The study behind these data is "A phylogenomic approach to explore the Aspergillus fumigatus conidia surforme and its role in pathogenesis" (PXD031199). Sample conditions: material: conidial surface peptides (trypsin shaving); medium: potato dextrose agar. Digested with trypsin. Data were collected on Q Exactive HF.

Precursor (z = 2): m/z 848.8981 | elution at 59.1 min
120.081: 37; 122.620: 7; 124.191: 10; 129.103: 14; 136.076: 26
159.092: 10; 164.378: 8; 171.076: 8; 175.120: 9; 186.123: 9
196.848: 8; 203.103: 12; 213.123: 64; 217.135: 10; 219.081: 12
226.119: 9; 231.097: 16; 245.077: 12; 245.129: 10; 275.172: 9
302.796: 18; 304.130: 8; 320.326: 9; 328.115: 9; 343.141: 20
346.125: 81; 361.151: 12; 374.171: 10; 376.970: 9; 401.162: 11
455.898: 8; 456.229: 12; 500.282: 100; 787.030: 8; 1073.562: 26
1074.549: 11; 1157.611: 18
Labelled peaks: 275.17 y3, 500.28 y5, 1073.56 y10, 231.10 b2, 346.13 b3, 129.10 y1-H2O, 328.12 b3-H2O, 203.10 a2, 217.14 int FP-CO, 226.12 int PQ, 245.08 int ED, 245.13 int FP, 374.17 int PFE, 120.08 F immonium
Proposed peptides:
* TEDMFPFESLPQGAK (prob. 90%)
Calculated mass: 1695.7814 Da
Mass error: +0.1 ppm
Intensity explained: 53%
Order not fixed by the main ion series: T1-E2, M4-F5, P6-L10, P11-Q12, G13-K15